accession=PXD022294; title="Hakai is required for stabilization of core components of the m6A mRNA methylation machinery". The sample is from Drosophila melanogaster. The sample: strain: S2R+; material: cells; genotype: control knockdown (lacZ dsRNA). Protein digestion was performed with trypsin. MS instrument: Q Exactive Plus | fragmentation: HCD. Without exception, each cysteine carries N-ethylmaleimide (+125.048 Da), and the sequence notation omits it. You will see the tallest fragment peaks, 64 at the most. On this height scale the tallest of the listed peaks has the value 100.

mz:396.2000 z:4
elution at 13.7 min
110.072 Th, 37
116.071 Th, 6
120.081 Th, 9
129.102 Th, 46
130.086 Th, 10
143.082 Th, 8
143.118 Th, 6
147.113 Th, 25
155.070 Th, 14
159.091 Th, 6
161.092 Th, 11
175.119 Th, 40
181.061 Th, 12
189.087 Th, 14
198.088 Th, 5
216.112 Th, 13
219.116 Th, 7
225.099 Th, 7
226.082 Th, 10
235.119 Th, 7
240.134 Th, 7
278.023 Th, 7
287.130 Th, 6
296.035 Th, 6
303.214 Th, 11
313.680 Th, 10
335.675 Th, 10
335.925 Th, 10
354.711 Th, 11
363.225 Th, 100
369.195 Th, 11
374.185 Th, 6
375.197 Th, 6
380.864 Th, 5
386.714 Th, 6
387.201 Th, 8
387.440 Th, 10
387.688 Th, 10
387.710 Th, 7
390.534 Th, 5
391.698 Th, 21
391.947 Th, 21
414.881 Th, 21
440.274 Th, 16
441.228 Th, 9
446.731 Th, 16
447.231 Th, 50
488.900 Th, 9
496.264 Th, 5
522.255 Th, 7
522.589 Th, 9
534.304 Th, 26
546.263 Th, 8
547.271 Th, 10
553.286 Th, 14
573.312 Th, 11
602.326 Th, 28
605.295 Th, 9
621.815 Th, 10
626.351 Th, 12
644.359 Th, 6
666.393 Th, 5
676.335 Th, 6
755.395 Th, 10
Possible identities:
1. QNPHNVHEWHKR, probability 0.99
PTMs: none | Molecular formula: C69H100N26O18 | Share of listed intensity explained: 40% | Bonds covered: 10 of 11 | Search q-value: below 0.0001 | Measured neutral mass: 1580.771 Da
Annotated peaks:
110.072 → imm(H)
159.091 → imm(W)
175.119 → y1
225.099 → b2-H2O
226.082 → b2-NH3
287.130 → b5-H2O++
303.214 → y2
313.680 → y4++
335.675 → y10++++
335.925 → y10++++ isotope
369.195 → y8+++
391.698 → parent-H2O++++
391.947 → parent-NH3++++
414.881 → y9+++
440.274 → y3
446.731 → y6++
447.231 → y10+++
496.264 → y7++
553.286 → y8++
621.815 → y9++
626.351 → y4
755.395 → y5